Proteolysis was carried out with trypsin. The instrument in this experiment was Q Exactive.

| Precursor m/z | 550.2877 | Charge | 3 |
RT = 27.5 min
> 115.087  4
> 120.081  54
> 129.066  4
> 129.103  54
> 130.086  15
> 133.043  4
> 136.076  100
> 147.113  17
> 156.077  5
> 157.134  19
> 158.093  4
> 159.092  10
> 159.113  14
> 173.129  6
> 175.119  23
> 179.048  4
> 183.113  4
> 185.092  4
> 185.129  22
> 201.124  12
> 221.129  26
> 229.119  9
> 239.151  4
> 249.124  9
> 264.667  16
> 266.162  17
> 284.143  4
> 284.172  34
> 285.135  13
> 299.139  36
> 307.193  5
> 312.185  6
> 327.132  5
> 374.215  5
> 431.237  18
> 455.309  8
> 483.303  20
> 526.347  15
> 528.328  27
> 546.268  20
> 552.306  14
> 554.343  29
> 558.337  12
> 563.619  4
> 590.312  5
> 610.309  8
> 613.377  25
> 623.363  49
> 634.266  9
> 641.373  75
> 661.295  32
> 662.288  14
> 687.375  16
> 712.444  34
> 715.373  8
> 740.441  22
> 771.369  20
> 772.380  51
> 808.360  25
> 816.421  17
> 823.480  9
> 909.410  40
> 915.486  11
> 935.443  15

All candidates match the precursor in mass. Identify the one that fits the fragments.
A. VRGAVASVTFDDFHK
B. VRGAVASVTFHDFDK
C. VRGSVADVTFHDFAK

Option A: VRGAVASVTFDDFHK.

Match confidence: 0.99
Fragment assignments: 120.081 (b2-17^2), 129.103 (y1-18), 130.086 (y1-17), 147.113 (y1), 239.151 (b2-17), 266.162 (y2-18), 284.172 (y2), 312.185 (b7-18^2), 431.237 (y3), 455.309 (a5), 483.303 (b5), 526.347 (a6), 546.268 (y4), 554.343 (b6), 613.377 (a7), 623.363 (b7-18), 641.373 (b7), 661.295 (y5), 712.444 (a8), 740.441 (b8), 808.360 (y6), 823.480 (b9-18), 909.410 (y7)